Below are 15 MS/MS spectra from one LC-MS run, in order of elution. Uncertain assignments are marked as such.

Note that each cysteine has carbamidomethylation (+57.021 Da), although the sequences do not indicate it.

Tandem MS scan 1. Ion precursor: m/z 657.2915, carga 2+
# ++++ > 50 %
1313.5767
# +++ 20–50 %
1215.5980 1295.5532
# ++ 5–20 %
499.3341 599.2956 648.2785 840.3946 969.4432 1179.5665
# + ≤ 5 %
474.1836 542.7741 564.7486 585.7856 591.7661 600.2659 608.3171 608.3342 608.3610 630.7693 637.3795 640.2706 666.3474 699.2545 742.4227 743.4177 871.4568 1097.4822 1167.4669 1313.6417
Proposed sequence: NTEESSS[Phospho]PVRK (70%); else NTEESS[Phospho]SPVRK (15%); else NTEES[Phospho]SSPVRK (10%)
Positional isomers that this scan does not fully resolve.
Peaks accounted for, assuming the first: {"474.1836": "b4", "499.3341": "y4", "600.2659": "y10^2+", "648.2785": "parent-H2O^2+", "742.4227": "y7-H3PO4", "840.3946": "y7", "871.4568": "y8-H3PO4", "969.4432": "y8", "1167.4669": "b10", "1313.5767": "parent"}

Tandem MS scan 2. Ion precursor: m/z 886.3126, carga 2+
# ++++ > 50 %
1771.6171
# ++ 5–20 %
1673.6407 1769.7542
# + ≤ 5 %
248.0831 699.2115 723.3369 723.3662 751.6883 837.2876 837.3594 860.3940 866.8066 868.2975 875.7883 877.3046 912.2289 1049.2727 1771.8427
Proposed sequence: DRDY[Phospho]S[Phospho]DHPSGGSYR (60%); else something else (40%)
Peaks accounted for: {"699.2115": "b5-H3PO4", "723.3369": "y7", "860.3940": "y8", "877.3046": "parent-H2O^2+", "912.2289": "b6", "1049.2727": "b7", "1771.6171": "parent"}

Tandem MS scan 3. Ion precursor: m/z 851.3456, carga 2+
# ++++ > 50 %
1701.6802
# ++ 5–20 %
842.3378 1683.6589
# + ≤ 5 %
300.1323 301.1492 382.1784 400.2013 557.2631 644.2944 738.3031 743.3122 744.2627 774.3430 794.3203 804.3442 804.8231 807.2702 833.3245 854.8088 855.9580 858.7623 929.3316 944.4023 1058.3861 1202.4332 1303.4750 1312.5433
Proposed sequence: NNAVTGSEDAHTDY[Phospho]K (98%)
Share of listed intensity explained: 78%
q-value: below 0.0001
Peaks accounted for: {"300.1323": "b3", "382.1784": "b4-NH3", "557.2631": "b6", "644.2944": "b7", "794.3203": "y14^2+", "842.3378": "parent-H2O^2+", "929.3316": "y7", "1058.3861": "y8", "1202.4332": "y10", "1303.4750": "y11", "1312.5433": "b13", "1701.6802": "parent"}

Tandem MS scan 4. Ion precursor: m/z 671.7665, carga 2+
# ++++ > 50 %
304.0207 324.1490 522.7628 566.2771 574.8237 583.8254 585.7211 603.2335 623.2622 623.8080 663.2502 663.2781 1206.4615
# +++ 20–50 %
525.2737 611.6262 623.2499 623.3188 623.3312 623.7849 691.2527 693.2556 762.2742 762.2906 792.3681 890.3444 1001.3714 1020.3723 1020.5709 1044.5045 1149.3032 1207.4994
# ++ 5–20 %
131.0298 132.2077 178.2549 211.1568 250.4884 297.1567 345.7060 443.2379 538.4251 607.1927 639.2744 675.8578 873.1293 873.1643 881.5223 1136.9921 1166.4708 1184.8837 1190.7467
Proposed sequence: HWEQAGEY[Phospho]SR (99%)
Share of listed intensity explained: 19%
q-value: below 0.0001
Peaks accounted for: {"324.1490": "b2", "603.2335": "y9^2+", "663.2502": "parent-NH3^2+", "691.2527": "y5", "762.2742": "y6", "890.3444": "y7", "1001.3714": "y8-H2O"}

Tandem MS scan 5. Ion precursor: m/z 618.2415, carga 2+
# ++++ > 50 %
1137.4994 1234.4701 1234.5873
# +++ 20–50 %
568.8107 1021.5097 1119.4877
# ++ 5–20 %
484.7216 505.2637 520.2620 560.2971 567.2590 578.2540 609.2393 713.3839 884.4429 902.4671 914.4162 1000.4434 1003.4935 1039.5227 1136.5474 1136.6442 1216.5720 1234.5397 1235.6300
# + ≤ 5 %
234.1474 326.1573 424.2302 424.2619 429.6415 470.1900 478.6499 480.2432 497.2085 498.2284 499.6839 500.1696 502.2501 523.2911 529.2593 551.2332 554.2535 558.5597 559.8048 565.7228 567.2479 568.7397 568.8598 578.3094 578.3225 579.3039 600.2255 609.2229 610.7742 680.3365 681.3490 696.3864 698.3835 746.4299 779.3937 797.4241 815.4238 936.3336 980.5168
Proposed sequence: HS[Phospho]SSVSLS[Phospho]SGK (25%); else HS[Phospho]SSVSLSS[Phospho]GK (20%); else HSSSVS[Phospho]LSS[Phospho]GK (5%); else HSSSVS[Phospho]LS[Phospho]SGK (5%); else something else (45%)
Positional isomers that this scan does not fully resolve.
Peaks accounted for, assuming the first: {"560.2971": "y6-H3PO4", "567.2479": "b6-H3PO4", "609.2393": "parent-H2O^2+", "680.3365": "b7-H3PO4", "1000.4434": "y10-H3PO4"}

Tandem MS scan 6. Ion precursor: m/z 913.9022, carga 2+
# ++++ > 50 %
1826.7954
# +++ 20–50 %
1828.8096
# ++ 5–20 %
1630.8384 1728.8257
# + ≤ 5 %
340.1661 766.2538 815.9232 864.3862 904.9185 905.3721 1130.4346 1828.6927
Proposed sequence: THTTALAGRS[Phospho]PS[Phospho]PASGR (25%); else THTTALAGRS[Phospho]PSPAS[Phospho]GR (5%); else THTTALAGRSPS[Phospho]PAS[Phospho]GR (5%); else THTT[Phospho]ALAGRSPS[Phospho]PASGR (5%); else something else (60%)
Positional isomers that this scan does not fully resolve.
Peaks accounted for, assuming the first: {"340.1661": "b3", "905.3721": "parent-NH3^2+", "1826.7954": "parent"}

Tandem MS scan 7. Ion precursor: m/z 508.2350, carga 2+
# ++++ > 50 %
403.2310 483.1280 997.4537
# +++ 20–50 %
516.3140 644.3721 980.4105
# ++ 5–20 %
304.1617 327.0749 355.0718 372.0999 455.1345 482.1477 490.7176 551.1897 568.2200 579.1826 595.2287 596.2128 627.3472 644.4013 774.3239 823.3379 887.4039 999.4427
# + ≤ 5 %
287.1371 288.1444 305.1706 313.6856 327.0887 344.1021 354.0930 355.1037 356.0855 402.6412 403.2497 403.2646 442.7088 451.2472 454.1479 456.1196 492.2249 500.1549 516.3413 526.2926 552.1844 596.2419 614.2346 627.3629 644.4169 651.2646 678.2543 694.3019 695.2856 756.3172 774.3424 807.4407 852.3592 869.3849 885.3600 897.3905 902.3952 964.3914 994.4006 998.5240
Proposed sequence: QY[Phospho]QIVER (99%)
Share of listed intensity explained: 51%
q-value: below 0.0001
Peaks accounted for: {"287.1371": "y2-NH3", "304.1617": "y2", "313.6856": "y5-H2O^2+", "344.1021": "a2", "355.0718": "b2-NH3", "372.0999": "b2", "403.2310": "y3", "482.1477": "b3-H2O", "483.1280": "b3-NH3", "500.1549": "b3", "516.3140": "y4", "595.2287": "b4-H2O", "596.2128": "b4-NH3", "627.3472": "y5-NH3", "644.3721": "y5", "694.3019": "b5-H2O", "695.2856": "b5-NH3", "823.3379": "b6-H2O", "869.3849": "y6-H2O", "887.4039": "y6"}

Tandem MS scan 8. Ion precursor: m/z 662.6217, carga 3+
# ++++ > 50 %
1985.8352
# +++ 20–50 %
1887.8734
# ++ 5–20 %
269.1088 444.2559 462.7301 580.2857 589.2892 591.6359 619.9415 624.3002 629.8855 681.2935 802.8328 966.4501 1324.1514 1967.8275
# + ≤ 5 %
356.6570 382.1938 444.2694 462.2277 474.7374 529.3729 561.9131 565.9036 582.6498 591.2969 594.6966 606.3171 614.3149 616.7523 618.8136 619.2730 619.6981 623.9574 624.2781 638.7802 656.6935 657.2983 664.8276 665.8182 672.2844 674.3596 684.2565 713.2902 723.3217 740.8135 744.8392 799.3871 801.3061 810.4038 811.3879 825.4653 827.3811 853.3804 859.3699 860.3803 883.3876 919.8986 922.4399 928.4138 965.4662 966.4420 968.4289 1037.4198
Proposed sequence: MHIEKDET[Phospho]PLST[Phospho]PTAR (75%); else MHIEKDET[Phospho]PLS[Phospho]TPTAR (15%)
Positional isomers that this scan does not fully resolve.
Peaks accounted for, assuming the first: {"269.1088": "b2", "356.6570": "y6^2+", "382.1938": "b3", "444.2559": "y4", "614.3149": "y6-H3PO4", "616.7523": "y10^2+", "672.2844": "b11-H2O^2+", "681.2935": "b11^2+", "802.8328": "y13^2+", "859.3699": "y14^2+", "883.3876": "b7", "922.4399": "y8", "966.4420": "b8-H3PO4", "1985.8352": "parent"}

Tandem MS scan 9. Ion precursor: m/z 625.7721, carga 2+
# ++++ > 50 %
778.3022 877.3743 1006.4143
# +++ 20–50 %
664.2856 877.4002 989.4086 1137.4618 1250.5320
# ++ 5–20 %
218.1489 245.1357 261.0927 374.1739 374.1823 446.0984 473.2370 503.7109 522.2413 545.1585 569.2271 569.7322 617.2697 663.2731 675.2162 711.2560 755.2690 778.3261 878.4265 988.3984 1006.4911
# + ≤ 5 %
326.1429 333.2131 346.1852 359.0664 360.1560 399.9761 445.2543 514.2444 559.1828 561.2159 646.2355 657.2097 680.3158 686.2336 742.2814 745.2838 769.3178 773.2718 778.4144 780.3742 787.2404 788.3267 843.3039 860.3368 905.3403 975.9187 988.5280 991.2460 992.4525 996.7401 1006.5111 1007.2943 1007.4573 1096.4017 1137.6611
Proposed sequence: IMEVDY[Phospho]SVSK (99%)
Share of listed intensity explained: 64%
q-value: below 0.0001
Peaks accounted for: {"245.1357": "b2", "261.0927": "int. ME", "333.2131": "y3", "346.1852": "a3", "359.0664": "int. DY[Phospho]", "360.1560": "int. MEV", "374.1739": "b3", "446.0984": "int. DY[Phospho]S", "473.2370": "b4", "503.7109": "y8^2+", "569.2271": "y9^2+", "569.7322": "y9^2+ 13C", "617.2697": "parent-NH3^2+", "646.2355": "y5-NH3", "663.2731": "y5", "778.3022": "y6", "860.3368": "y7-NH3", "877.3743": "y7", "988.3984": "y8-H2O", "1006.4143": "y8", "1137.4618": "y9", "1250.5320": "parent"}

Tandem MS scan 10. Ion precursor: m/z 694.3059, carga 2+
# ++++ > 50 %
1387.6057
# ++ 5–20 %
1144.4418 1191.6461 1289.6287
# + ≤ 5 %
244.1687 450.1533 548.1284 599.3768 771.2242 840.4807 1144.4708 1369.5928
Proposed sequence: RGS[Phospho]S[Phospho]PGSLEIPK (90%)
Share of listed intensity explained: 79%
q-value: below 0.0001
Peaks accounted for: {"244.1687": "y2", "450.1533": "b4-H3PO4", "548.1284": "b4", "599.3768": "y5", "771.2242": "b7-H2O", "840.4807": "y8", "1144.4418": "b10", "1387.6057": "parent"}

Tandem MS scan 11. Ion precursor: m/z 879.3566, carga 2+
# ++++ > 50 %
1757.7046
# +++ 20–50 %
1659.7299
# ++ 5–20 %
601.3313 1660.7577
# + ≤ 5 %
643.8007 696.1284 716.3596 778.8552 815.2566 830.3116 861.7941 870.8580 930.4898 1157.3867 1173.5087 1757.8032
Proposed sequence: S[Phospho]KSDSY[Phospho]TLDPDTLR (35%); else SKS[Phospho]DSY[Phospho]TLDPDTLR (25%); else SKSDS[Phospho]Y[Phospho]TLDPDTLR (20%); else something else (20%)
Positional isomers that this scan does not fully resolve.
Peaks accounted for, assuming the first: {"601.3313": "y5", "716.3596": "y6", "930.4898": "y8", "1157.3867": "b9", "1173.5087": "y9", "1757.7046": "parent"}

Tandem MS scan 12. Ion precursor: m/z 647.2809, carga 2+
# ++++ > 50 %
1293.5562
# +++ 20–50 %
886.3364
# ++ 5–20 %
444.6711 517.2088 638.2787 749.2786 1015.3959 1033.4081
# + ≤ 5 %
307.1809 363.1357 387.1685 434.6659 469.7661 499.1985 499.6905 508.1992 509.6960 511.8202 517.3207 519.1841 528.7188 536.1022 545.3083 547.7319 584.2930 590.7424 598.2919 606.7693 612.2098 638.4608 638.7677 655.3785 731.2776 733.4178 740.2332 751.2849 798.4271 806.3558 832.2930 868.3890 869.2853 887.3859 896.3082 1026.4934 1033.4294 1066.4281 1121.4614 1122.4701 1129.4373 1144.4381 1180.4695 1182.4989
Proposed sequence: LFFHTEY[Phospho]EK (99%)
Share of listed intensity explained: 72%
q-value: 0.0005
Peaks accounted for: {"434.6659": "y6-H2O^2+", "508.1992": "y7-H2O^2+", "517.2088": "y7^2+", "519.1841": "y3", "590.7424": "y8^2+", "598.2919": "parent-H3PO4^2+", "638.2787": "parent-H2O^2+", "638.7677": "parent-NH3^2+", "731.2776": "y5-H2O", "749.2786": "y5", "886.3364": "y6", "1015.3959": "y7-H2O", "1033.4081": "y7", "1129.4373": "b8-H2O", "1180.4695": "y8", "1293.5562": "parent"}

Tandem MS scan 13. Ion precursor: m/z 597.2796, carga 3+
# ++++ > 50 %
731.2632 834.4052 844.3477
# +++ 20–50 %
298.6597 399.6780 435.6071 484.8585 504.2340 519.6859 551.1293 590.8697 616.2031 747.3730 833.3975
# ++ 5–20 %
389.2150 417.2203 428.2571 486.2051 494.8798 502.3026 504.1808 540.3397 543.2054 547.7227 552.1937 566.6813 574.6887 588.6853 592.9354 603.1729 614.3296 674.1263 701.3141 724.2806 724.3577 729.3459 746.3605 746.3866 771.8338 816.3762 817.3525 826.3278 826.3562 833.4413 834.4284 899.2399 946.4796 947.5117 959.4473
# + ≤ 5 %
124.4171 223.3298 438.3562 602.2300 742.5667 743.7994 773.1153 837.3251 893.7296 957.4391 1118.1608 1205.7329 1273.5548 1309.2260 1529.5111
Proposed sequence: TKEY[Phospho]ELLSDELNQK (99%)
Share of listed intensity explained: 34%
Peaks accounted for: {"389.2150": "y3", "502.3026": "y4", "602.2300": "b4", "701.3141": "b11^2+", "729.3459": "y6-NH3", "731.2632": "b5", "746.3605": "y6", "771.8338": "y12-H2O^2+", "816.3762": "y7-NH3", "826.3278": "b6-H2O", "833.3975": "y7", "844.3477": "b6", "946.4796": "y8", "957.4391": "b7"}

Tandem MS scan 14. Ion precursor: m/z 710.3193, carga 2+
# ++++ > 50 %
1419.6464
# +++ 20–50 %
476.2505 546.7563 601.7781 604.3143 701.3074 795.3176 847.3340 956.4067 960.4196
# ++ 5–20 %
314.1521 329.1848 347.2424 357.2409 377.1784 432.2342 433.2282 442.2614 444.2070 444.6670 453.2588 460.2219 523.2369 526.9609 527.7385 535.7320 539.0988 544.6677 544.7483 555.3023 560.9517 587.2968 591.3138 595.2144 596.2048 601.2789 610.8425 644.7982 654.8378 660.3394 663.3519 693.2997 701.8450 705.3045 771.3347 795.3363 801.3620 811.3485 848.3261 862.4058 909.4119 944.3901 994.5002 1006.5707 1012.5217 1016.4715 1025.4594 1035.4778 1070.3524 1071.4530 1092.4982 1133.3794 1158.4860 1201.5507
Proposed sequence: MSLQLY[Phospho]QVDSR (99%)
Share of listed intensity explained: 30%
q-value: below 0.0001
Peaks accounted for: {"314.1521": "b3-H2O", "377.1784": "y3", "460.2219": "b4", "476.2505": "y4", "535.7320": "y8-H2O^2+", "544.7483": "y8^2+", "555.3023": "b5-H2O", "601.2789": "y9^2+", "604.3143": "y5", "644.7982": "y10^2+", "701.3074": "parent-H2O^2+", "847.3340": "y6", "944.3901": "b7", "960.4196": "y7", "1025.4594": "b8-H2O", "1071.4530": "y8-NH3", "1158.4860": "b9", "1201.5507": "y9"}

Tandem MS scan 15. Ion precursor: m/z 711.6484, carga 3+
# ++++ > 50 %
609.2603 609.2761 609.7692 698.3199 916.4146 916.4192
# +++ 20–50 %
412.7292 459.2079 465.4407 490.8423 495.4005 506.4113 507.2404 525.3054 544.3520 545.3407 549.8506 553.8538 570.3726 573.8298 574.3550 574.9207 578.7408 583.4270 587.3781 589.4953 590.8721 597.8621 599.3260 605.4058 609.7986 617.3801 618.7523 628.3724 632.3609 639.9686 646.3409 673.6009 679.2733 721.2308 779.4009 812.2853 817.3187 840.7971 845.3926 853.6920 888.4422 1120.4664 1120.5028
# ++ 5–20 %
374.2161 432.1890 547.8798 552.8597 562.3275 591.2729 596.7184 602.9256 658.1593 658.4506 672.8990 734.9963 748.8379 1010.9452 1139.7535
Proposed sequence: AERDPEFAPPSDY[Phospho]FVGQK (55%); else something else (45%)
Peaks accounted for: {"507.2404": "b9^2+", "609.2603": "y10^2+", "698.3199": "b6", "845.3926": "b7", "916.4146": "b8", "1120.4664": "y9"}

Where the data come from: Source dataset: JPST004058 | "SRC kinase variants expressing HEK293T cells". Sample species: Homo sapiens. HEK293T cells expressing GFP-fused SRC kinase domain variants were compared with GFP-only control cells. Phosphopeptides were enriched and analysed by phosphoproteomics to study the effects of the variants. Conditions of this sample: strain: HEK293T; material: cell lysate; extract: TiO2 phosphopeptide enrichment. Cleavage enzyme: trypsin.